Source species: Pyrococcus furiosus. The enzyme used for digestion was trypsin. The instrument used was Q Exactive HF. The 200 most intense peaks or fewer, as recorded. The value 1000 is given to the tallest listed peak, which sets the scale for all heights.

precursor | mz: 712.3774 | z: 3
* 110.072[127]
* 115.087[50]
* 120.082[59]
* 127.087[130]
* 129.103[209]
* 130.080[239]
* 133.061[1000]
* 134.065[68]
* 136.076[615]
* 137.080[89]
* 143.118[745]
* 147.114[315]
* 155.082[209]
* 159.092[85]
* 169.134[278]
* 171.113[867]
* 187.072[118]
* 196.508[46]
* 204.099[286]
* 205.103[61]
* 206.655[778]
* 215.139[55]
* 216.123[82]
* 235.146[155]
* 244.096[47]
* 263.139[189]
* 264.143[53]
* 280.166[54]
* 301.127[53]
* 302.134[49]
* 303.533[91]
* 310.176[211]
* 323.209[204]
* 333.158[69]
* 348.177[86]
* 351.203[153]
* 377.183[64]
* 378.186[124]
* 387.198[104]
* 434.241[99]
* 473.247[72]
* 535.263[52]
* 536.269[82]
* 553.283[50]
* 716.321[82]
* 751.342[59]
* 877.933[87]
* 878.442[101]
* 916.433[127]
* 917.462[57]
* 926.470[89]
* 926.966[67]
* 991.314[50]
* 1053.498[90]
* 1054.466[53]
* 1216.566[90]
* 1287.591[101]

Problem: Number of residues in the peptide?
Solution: Number of residues: 19.

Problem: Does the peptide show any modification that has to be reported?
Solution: No modification to report.

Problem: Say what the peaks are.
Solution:
171.113	b2
143.118	a2
136.076	immonium Y
147.114	y1
310.176	y2
155.082	internal PG
129.103	y1-H2O
351.203	internal PGPV
127.087	internal PG-CO
916.433	y7
110.072	immonium H
878.442	y15 2+ M+1
1287.591	y10
1053.498	y8
1216.566	y9
137.080	immonium Y M+1
926.470	y16 2+
877.933	y15 2+
716.321	y5
473.247	y3
926.966	y16 2+ M+1
917.462	y16-H2O 2+
215.139	internal TL
301.127	internal YH

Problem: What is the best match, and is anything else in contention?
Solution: AVLPGPVTLAYHSINEYYK, probability 99%

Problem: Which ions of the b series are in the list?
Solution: b2.

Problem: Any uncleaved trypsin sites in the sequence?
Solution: Missed cleavages: none.